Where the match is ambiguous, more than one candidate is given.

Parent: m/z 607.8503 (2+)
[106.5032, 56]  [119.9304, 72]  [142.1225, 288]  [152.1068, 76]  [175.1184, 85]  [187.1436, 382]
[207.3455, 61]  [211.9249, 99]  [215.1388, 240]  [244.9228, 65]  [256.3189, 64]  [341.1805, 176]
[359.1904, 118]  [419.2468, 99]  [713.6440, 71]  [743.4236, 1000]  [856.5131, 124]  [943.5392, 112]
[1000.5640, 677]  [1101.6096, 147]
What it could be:
- LTGSLPNLLMR, confident, 99%
Mods: none
Elemental formula: C53H95N15O15S
Precursor mass error: +0.6 ppm
Explained intensity: 79%
Bonds covered: 7 of 10
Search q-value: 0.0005
Organism: Homo sapiens
Peak annotations:
y1 175.1184
a2 187.1436
b2 215.1388
b4-H2O 341.1805
b4 359.1904
y3 419.2468
y6 743.4236
y7 856.5131
y8 943.5392
y9 1000.5640
y10 1101.6096

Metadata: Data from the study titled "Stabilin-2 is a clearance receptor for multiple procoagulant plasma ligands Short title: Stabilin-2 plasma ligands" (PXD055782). The sample was obtained from Homo sapiens. Sample conditions: material: cultured cells incubated with human plasma; treatment: human plasma and biotin (TurboID proximity labeling); extract: streptavidin pull-down of biotinylated proteins. Proteolysis: trypsin. Run on Q Exactive, fragmented with HCD.